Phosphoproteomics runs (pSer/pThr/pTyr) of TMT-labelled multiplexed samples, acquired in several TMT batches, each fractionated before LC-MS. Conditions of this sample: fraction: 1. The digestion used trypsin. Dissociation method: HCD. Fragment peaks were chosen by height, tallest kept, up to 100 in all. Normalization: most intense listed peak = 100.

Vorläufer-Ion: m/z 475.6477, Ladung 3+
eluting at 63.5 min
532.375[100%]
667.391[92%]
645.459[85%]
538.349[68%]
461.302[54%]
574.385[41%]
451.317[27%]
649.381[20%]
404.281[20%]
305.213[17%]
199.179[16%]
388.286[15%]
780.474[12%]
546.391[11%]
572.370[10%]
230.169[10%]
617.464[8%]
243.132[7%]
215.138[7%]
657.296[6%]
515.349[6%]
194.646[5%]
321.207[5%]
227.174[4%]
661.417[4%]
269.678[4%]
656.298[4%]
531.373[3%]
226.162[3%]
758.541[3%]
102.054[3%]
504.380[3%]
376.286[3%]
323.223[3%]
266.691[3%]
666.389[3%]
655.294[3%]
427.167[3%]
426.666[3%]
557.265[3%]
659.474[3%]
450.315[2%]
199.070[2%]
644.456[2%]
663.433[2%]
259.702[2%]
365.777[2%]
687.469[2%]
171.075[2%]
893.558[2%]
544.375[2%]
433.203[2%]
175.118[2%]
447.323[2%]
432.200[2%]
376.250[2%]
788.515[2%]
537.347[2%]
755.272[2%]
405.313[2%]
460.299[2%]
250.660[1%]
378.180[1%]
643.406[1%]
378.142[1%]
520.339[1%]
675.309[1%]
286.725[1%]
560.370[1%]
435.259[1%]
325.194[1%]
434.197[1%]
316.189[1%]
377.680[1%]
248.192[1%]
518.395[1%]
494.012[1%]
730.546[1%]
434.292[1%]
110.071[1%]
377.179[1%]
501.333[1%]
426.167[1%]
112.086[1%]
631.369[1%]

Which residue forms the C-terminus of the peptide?
Lysine (K)

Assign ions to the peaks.
imm(E) = 102.054, int. LI-CO = 199.179, int. IE-CO = 215.138, y1 2+ = 226.162, int. LI = 227.174, int. IE = 243.132, b2 2+ = 266.691, y2 2+ = 269.678, tag ion = 305.213, y3-H2O 2+ = 325.194, y1-NH3 = 434.292, y1 = 451.317, a2 = 504.380, b2-NH3 = 515.349, int. K[+304.2071]L-CO = 518.395, y2-H2O = 520.339, b2 = 532.375, y2 = 538.349, int. K[+304.2071]L = 546.391, a3 = 617.464, b3 = 645.459, y3-H2O = 649.381, int. K[+304.2071]LI = 659.474, y6 2+ = 663.433, y3 = 667.391, a4 = 730.546, b4 = 758.541, y4 = 780.474, int. K[+304.2071]LIE = 788.515, y5 = 893.558

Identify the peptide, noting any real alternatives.
VK[+304.2071]LIESK[+304.2071] - near certain

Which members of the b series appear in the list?
b2, b3 and b4.

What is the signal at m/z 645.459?
m/z 645.459, ion b3, the first 3 residues (VKL), charge 1+.